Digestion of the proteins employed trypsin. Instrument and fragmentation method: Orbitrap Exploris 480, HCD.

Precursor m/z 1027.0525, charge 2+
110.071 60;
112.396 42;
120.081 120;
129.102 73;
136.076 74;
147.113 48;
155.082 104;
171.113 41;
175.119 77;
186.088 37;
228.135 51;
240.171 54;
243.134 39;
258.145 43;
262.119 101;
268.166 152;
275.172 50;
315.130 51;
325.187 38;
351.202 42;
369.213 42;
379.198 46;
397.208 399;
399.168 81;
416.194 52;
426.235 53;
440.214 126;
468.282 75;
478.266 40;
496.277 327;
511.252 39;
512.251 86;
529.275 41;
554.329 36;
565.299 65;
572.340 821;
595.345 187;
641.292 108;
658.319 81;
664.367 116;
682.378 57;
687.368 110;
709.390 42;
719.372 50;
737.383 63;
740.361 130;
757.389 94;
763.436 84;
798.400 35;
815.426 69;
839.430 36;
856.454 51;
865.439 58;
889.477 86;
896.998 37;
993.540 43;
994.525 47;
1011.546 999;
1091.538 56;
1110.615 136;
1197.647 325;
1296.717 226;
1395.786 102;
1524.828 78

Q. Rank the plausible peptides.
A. FNPGLEVVSVPVQDPSIQK
Confidence: very strong
Not ruled out: nothing close

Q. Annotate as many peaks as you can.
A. {"imm F": 120.08, "y1-H2O": 129.10, "y1": 147.11, "internal PG": 155.08, "internal GL": 171.11, "internal VQ": 228.14, "internal LE": 243.13, "y2-NH3": 258.15, "b2": 262.12, "internal PGL": 268.17, "y2": 275.17, "internal PVQ": 325.19, "internal PGLE": 397.21, "b4-NH3": 399.17, "b4": 416.19, "internal PSIQ": 426.24, "internal PVQD": 440.21, "internal PGLEV": 496.28, "b5-NH3": 512.25, "b5": 529.28, "y5-H2O": 554.33, "y5": 572.34, "internal PGLEVV": 595.35, "b6-NH3": 641.29, "b6": 658.32, "y6": 687.37, "b7-NH3": 740.36, "b7": 757.39, "y7-NH3": 798.40, "y7": 815.43, "b8-NH3": 839.43, "b8": 856.45, "y9-H2O": 993.54, "y9-NH3": 994.53, "y9": 1011.55, "y10": 1110.62, "y11": 1197.65, "y12": 1296.72, "y13": 1395.79, "y14": 1524.83}

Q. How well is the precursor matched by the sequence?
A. Calculated m/z 1027.0519 implies an error of +0.6 ppm.

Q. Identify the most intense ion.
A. What appears at m/z 1011.546 is y9, namely the last 9 residues (PVQDPSIQK), charge 1+.